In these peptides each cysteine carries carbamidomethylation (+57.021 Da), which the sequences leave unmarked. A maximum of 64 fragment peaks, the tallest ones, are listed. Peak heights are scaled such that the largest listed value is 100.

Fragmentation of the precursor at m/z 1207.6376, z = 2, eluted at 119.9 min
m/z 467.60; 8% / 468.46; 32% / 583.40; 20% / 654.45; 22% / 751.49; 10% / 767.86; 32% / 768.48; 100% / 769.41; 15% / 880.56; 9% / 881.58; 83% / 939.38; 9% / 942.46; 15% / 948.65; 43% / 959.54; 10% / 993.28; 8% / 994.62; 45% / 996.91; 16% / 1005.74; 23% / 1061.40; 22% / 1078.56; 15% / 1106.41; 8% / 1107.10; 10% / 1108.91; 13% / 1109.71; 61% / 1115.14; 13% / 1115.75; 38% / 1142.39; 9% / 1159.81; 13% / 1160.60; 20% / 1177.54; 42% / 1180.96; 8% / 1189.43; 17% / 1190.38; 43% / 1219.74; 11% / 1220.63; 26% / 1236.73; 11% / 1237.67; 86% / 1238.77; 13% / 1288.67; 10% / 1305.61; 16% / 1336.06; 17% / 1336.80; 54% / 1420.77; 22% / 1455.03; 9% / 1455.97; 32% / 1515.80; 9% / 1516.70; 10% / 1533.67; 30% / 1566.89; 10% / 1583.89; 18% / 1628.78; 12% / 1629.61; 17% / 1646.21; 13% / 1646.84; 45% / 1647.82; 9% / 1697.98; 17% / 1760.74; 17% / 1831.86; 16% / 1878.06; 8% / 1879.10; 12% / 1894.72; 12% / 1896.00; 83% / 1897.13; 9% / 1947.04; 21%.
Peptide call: DAVLAIANVDVRNFEQVENAVK [0.60]
Ions assigned:
y10: 1177.54
y14: 1646.84
y16: 1831.86
b6: 583.40
b7: 654.45
b8: 768.48
b12: 1237.67
y10-NH3: 1160.60
y14-H2O: 1628.78
b8-NH3: 751.49
b12-H2O: 1219.74
b12-NH3: 1220.63
b12 13C: 1238.77
y14 13C: 1647.82

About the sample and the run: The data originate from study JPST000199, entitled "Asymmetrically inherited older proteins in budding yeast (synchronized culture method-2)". Species sampled: Saccharomyces cerevisiae. Proteolysis was carried out with trypsin. Acquisition was done on LTQ Orbitrap. Fragment m/z values are accurate only to about 0.5.